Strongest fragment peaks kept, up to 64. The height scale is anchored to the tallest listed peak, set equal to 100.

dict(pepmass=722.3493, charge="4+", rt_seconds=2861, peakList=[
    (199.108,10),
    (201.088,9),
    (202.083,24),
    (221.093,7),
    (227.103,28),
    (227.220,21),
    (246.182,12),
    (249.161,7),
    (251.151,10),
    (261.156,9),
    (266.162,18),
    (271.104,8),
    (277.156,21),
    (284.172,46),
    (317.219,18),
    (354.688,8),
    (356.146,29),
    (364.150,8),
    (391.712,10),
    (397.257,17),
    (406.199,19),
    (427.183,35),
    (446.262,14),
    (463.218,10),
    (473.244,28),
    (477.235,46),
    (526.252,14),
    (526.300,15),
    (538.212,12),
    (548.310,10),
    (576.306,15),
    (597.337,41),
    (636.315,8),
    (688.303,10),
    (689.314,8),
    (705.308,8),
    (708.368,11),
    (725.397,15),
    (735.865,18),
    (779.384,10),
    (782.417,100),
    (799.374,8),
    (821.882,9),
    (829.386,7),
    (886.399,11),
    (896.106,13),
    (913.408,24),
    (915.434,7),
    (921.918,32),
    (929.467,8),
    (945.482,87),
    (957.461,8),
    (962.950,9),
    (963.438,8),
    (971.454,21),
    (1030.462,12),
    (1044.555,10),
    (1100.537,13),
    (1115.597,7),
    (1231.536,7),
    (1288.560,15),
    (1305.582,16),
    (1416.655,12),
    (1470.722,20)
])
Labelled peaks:
284.172,y2+ +HK
397.257,y3+ +I
526.300,y4+ +E
597.337,y5+ +A
725.397,y6+ +Q
782.417,y7+ +G
391.712,y7++
945.482,y8+ +Y
473.244,y8++
1044.555,y9+ +V
1115.597,y10+ +A
1470.722,y13+ +PEE
735.865,y13++
779.384,y22+++
202.083,b2+ +NS
688.303,b6+
915.434,b9+ +GGL
1030.462,b10+ +D
1231.536,b12+ +SN
1288.560,b13+ +G
1416.655,b14+ +K
821.882,b16++ +PE
886.399,b17++ +E
921.918,b18++ +A
971.454,b19++ +V
266.162,y2-H2O+
708.368,y6-NH3+
354.688,y6-NH3++
271.104,b3-H2O+
913.408,b18-NH3++
199.108,PE-CO internal
201.088,EA internal
221.093,YG internal
227.103,PE internal
251.151,IH internal
356.146,PEE internal
427.183,PEEA internal
463.218,EAVY internal
526.252,PEEAV internal
689.314,PEEAVY internal
Top candidate: NSSYVHGGLDSNGKPEEAVYGQAEIHK
Chance of being right: 0.99
Also possible: -
Modifications: none
Precursor mass error: +3.5 ppm
Matched intensity: 72%
Backbone bonds with an ion: 18 of 26
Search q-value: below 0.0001
Protein's organism: Danio rerio
Observed mass: 2885.368 Da

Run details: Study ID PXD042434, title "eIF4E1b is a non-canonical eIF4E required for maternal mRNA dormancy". Organism(s): Danio rerio. Protease: trypsin. Precursor fragmentation: HCD.